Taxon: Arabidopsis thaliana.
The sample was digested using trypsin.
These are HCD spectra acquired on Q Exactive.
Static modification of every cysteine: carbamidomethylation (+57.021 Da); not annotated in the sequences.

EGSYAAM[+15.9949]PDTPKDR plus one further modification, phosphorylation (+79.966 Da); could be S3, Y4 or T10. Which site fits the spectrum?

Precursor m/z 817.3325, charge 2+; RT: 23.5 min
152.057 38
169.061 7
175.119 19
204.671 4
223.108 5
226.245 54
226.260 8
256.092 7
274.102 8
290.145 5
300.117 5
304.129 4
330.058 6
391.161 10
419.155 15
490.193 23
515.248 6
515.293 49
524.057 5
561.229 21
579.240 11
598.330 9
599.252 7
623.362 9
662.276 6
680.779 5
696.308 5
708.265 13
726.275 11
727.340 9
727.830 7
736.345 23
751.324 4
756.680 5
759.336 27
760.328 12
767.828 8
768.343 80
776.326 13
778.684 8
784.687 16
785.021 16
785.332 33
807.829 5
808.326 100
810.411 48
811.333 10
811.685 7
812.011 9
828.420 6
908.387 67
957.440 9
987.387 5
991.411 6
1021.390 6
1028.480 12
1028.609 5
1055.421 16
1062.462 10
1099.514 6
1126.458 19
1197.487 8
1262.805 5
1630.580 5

The modification is placed on T10, which gives EGSYAAM[+15.9949]PDT[+79.9663]PKDR. T10 accounts for y7 at 908.387, y8 at 1055.421 and y9 at 1126.458, which Y4 cannot do. Modification at T10 explains y7 at 908.387, y8 at 1055.421 and y9 at 1126.458; modification at S3 does not.

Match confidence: near certain
Explained peaks:
b2-H2O 169.061
y1 175.119
b3-H2O 256.092
b3 274.102
y2 290.145
b4-H2O 419.155
b5-H2O 490.193
y4 515.293
b6-H2O 561.229
b6 579.240
y5-H3PO4 598.330
y10^2+ 599.252
b7-CH4SO 662.276
y11^2+ 680.779
y5 696.308
b7-H2O 708.265
b7 726.275
prec-H3PO4^2+ 768.343
prec-CH4SO^2+ 785.332
prec-H2O^2+ 808.326
y7-H3PO4 810.411
y6 811.333
y7 908.387
y8-H3PO4 957.440
b10-H3PO4 1021.390
y9-H3PO4 1028.480
y8 1055.421
y9-CH4SO 1062.462
y10-H3PO4 1099.514
y9 1126.458
y10 1197.487